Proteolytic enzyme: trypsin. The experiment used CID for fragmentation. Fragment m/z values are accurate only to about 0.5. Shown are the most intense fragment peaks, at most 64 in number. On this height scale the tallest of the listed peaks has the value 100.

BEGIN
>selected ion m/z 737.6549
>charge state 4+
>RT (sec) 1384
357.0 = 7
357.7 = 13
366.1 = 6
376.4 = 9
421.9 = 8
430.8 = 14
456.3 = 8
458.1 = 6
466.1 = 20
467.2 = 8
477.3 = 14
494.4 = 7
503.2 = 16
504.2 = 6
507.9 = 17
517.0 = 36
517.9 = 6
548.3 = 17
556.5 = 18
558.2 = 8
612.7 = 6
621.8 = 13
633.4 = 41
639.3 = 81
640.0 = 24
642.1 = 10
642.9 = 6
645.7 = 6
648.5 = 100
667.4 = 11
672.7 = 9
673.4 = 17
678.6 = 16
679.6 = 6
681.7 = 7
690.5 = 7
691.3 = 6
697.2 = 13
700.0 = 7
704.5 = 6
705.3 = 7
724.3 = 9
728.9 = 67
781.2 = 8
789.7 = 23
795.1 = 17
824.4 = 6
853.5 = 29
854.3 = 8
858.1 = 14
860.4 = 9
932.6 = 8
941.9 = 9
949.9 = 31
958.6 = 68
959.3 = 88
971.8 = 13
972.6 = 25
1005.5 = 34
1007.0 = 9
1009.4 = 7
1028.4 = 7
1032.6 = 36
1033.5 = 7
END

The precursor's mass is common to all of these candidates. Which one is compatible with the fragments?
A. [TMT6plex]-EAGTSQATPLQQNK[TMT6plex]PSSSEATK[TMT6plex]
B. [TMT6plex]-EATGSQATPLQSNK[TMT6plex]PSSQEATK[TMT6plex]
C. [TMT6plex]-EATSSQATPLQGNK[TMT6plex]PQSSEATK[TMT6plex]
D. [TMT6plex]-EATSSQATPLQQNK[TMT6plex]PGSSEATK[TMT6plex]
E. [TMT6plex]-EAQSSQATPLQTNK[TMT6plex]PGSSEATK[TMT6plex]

It is E, [TMT6plex]-EAQSSQATPLQTNK[TMT6plex]PGSSEATK[TMT6plex]. Matched b and y fragment ions: 7 for A, 5 for B, 9 for C, 9 for D and 18 for E.

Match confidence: near certain
Annotated peaks: 376.4 -> y1, 477.3 -> y2, 548.3 -> y3, 558.2 -> b3, 639.3 -> y14^3, 789.7 -> y11^2, 853.5 -> y12^2, 860.4 -> b6, 958.6 -> y14^2, 1005.5 -> y8, 1009.4 -> y15^2, 1032.6 -> b8, 1033.5 -> b8 M+1